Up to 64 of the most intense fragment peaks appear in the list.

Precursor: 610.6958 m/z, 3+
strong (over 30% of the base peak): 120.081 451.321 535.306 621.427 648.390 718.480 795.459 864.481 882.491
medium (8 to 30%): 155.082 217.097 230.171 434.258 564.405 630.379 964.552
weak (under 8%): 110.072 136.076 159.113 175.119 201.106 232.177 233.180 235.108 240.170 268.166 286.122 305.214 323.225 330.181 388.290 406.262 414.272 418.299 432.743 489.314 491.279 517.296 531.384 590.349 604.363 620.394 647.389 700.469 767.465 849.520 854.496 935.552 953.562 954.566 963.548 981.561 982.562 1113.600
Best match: (tmtpro)-ETLFSVMPGLK(tmtpro) - very strong, 99%
Precursor mass error: +2.1 ppm
Bonds covered: 10 of 10
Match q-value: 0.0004
Taxon: Homo sapiens
Ions assigned:
| m/z | ion |
|---|---|
| 120.081 | immonium F |
| 155.082 | internal-PG |
| 217.097 | internal-FS-H2O |
| 235.108 | internal-FS |
| 268.166 | internal-PGL |
| 286.122 | internal-MPG |
| 305.214 | cleaved tag |
| 406.262 | a1 |
| 434.258 | b1 |
| 451.321 | y1 |
| 517.296 | b2-H2O |
| 535.306 | b2 |
| 564.405 | y2 |
| 620.394 | a3 |
| 621.427 | y3 |
| 630.379 | b3-H2O |
| 648.390 | b3 |
| 700.469 | y4-H2O |
| 718.480 | y4 |
| 767.465 | a4 |
| 795.459 | b4 |
| 849.520 | y5 |
| 854.496 | a5 |
| 864.481 | b5-H2O |
| 882.491 | b5 |
| 953.562 | a6 |
| 963.548 | b6-H2O |
| 981.561 | b6 |

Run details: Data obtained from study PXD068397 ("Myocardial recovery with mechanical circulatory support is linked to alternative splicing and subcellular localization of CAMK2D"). Sample source (organism): Homo sapiens. Protease used: trypsin. Instrument of acquisition: Q Exactive HF-X. These are deconvoluted peaks, so an ion of higher charge, the precursor included, can appear at its 1+ m/z.